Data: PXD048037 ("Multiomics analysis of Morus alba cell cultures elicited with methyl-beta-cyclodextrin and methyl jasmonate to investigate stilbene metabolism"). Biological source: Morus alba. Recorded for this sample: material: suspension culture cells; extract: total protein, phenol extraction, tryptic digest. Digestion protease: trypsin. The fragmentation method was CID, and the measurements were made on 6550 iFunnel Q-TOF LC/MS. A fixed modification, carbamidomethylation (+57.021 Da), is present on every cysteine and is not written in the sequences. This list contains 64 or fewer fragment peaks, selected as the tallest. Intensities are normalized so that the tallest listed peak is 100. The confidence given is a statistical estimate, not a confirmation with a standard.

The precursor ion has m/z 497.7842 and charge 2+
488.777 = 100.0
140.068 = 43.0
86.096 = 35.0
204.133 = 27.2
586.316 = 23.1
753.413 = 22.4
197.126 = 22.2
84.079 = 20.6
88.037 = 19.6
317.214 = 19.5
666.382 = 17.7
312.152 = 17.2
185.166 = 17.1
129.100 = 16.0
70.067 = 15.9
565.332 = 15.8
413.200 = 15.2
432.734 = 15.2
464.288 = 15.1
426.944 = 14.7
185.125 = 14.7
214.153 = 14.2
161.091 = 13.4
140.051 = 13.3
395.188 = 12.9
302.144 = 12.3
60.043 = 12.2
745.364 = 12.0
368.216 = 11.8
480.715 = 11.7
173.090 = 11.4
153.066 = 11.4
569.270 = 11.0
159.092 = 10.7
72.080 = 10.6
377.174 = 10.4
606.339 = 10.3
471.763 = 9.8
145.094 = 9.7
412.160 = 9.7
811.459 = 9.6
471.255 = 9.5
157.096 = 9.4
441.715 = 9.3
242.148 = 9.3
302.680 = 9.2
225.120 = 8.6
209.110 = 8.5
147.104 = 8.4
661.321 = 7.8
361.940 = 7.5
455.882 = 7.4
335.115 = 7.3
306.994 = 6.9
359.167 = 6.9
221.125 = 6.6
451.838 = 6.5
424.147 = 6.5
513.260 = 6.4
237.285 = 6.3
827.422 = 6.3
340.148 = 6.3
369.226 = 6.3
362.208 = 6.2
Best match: QLSTTFLGK - very strong
Modifications: none | Molecular formula: C45H75N11O14 | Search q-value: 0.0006 | Protein match: PPPDE domain-containing protein (L484_015213, W9S355) | Residues the ladder does not order: Q1-L2, G8-K9
Identified fragments: 204.133 is y2, 317.214 is y3, 464.288 is y4, 565.332 is y5, 666.382 is y6, 753.413 is y7, 242.148 is b2, 225.120 is b2-NH3, 312.152 is b3-NH3, 413.200 is b4-NH3, 513.260 is b5-H2O, 661.321 is b6-NH3, 214.153 is a2, 488.777 is prec-H2O²⁺, 362.208 is internal TFL, 60.043 is Imm-S, 84.079 is Imm-K-NH3, 86.096 is Imm-L/I